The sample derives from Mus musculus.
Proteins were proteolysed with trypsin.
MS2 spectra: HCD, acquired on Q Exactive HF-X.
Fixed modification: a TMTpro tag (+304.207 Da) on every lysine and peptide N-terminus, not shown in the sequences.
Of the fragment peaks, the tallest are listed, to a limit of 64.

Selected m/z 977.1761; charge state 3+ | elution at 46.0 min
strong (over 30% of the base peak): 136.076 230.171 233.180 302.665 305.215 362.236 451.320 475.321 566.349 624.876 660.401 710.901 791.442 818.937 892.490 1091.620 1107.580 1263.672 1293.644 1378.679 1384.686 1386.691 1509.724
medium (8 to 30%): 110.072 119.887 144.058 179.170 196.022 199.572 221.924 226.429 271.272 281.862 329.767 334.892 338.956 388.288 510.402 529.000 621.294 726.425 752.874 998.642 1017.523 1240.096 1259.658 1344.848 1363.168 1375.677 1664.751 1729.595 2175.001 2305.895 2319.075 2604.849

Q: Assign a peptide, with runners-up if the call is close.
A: GLGQMTTNADTDGDSYKDK
Estimated probability: 99%
Other possibilities: none found

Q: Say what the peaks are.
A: 136.076 = Y immonium | 305.215 = tag ion | 362.236 = b_1 | 451.320 = y_1 | 475.321 = b_2 | 566.349 = y_2 | 624.876 = y_5^2 | 660.401 = b_4 | 710.901 = y_7^2 | 791.442 = b_5 | 818.937 = y_9^2 | 892.490 = b_6 | 998.642 = y_3 | 1107.580 = b_8 | 1240.096 = b_18^2 | 1293.644 = b_10 | 1509.724 = b_12 | 1664.751 = b_14-NH3

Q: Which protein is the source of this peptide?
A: Beta-adducin (Add2, Q9QYB8), residues 664 to 682.

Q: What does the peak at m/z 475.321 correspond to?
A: Assignment for m/z 475.321: b_2, i.e. the first 2 residues (GL), charge 1+.

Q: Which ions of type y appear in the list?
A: y1, y2, y3, y5, y7 and y9.